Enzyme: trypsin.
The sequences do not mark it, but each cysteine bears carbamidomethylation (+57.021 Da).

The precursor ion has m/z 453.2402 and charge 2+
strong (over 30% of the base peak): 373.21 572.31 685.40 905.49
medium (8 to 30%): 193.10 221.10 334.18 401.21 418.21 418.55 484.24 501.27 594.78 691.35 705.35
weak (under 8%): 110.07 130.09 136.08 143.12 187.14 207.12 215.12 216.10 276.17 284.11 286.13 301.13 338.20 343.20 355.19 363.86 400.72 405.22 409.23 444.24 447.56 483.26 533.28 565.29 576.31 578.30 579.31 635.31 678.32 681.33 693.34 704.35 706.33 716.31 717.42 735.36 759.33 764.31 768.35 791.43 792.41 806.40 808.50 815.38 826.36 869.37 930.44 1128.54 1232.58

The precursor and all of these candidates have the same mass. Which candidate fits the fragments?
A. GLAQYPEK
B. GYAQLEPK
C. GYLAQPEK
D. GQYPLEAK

Result: C, GYLAQPEK. Matched fragment ions of the b and y series: 2 for A, 4 for B, 7 for C and 0 for D.

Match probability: 98%
Peak labels: 685.40 (y6); 572.31 (y5); 905.49 (prec); 373.21 (y3); 334.18 (b3); 193.10 (a2); 221.10 (b2); 484.24 (y4-NH3); 501.27 (y4); 136.08 (immonium Y); 533.28 (b5); 483.26 (y4-H2O); 343.20 (y6++); 444.24 (prec-H2O++); 405.22 (b4)